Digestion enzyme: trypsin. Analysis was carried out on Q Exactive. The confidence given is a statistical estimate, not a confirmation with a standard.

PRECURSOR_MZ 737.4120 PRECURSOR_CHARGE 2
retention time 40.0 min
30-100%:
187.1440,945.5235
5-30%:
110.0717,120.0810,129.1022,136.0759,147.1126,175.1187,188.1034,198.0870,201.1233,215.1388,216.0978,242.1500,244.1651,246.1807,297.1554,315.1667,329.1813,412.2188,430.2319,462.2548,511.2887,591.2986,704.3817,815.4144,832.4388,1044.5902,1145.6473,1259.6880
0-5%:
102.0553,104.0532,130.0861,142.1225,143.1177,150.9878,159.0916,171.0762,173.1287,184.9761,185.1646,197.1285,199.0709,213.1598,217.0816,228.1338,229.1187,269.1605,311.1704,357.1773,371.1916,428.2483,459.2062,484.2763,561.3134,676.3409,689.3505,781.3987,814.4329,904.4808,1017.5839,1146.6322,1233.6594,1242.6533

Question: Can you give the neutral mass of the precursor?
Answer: The calculation (m/z − 1.00728) × 2 returns 1472.809 Da.

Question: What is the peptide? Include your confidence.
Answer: TINTVLQLESEVK
Confidence in the match: 99%

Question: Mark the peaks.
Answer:
147.1126: y1+ +K
246.1807: y2+ +V
462.2548: y4+ +SE
591.2986: y5+ +E
704.3817: y6+ +L
832.4388: y7+ +Q
945.5235: y8+ +L
1044.5902: y9+ +V
1145.6473: y10+ +T
1259.6880: y11+ +N
215.1388: b2+ +TI
329.1813: b3+ +N
430.2319: b4+ +T
129.1022: y1-H2O+
130.0861: y1-NH3+
814.4329: y7-H2O+
815.4144: y7-NH3+
1242.6533: y11-NH3+
197.1285: b2-H2O+
311.1704: b3-H2O+
412.2188: b4-H2O+
511.2887: b5-H2O+
187.1440: a2+
173.1287: TV-CO internal
185.1646: VL-CO internal
188.1034: NT-CO internal
198.0870: NT-H2O internal
199.0709: ES-H2O internal
201.1233: TV internal
213.1598: VL internal
216.0978: NT internal
217.0816: ES internal
228.1338: IN internal
229.1187: EV internal
242.1500: LQ internal
297.1554: NTV-H2O internal
315.1667: NTV internal
371.1916: QLE internal
428.2483: INTV internal
459.2062: LESE internal
484.2763: LQLE internal
102.0553: imm. E